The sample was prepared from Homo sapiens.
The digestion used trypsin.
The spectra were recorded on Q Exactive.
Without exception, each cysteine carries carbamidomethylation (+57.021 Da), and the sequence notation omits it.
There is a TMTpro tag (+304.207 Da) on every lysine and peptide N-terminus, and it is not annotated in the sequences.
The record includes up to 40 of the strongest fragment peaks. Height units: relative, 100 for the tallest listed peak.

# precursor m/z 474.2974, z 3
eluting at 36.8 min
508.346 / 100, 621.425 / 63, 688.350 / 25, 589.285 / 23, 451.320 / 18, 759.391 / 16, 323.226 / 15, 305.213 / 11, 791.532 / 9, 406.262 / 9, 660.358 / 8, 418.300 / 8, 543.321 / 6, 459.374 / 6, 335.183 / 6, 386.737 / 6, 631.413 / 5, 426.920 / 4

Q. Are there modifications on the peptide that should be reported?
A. No modification to report.

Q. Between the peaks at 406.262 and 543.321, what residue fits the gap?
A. Between the peaks lies a gap of 137.059, matching histidine (H), for which the residue mass is 137.059.

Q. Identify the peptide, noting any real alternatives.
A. {"THSGILGK": "high, 99%"}

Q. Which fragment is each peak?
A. y2 508.346; y3 621.425; y1 451.320; intact tag 305.213; y5 791.532; b1 406.262; b2 543.321; b4-H2O^2+ 335.183

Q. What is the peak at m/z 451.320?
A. m/z 451.320, ion y1, the last residue (K), charge 1+.

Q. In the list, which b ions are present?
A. b1 and b2.

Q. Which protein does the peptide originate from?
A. E3 ubiquitin-protein ligase MYCBP2 (MYCBP2, O75592), residues 2203 to 2210.